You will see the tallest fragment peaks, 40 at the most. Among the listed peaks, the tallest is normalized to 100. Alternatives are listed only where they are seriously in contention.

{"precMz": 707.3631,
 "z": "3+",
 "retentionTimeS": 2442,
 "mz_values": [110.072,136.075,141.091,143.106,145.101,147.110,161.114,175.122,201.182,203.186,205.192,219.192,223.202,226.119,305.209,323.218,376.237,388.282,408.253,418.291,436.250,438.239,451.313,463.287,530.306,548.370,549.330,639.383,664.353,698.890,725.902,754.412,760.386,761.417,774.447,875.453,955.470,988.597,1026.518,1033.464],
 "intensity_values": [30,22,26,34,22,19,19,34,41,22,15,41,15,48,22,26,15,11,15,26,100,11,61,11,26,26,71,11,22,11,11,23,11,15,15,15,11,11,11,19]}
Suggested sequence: (+304.21)-IMDPNIVGSEHYDVAR 99%
PTMs: an iTRAQ 8-plex tag on the N-terminus
Calculated mass: 2119.0675 Da
Matched intensity: 29%
Backbone bonds with an ion: 8 of 15
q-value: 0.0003
Organism: Homo sapiens
Residues whose order the peaks leave open: I6-V7, G8-E10, H11-A15
Peak identities:
y(1): 175.12
y(6): 760.39
y(9): 1033.46
b(1): 418.29
b(2): 549.33
b(3): 664.35
b(4): 761.42
b(5): 875.45
imm H: 110.07
imm Y: 136.08
cleaved tag: 305.21

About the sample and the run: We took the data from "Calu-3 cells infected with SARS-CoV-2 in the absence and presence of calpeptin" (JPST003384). The sample originates from Homo sapiens. Sample conditions: strain: Calu-3; material: cells. Proteins were cut into peptides with trypsin. Mass spectrometer: TripleTOF 5600.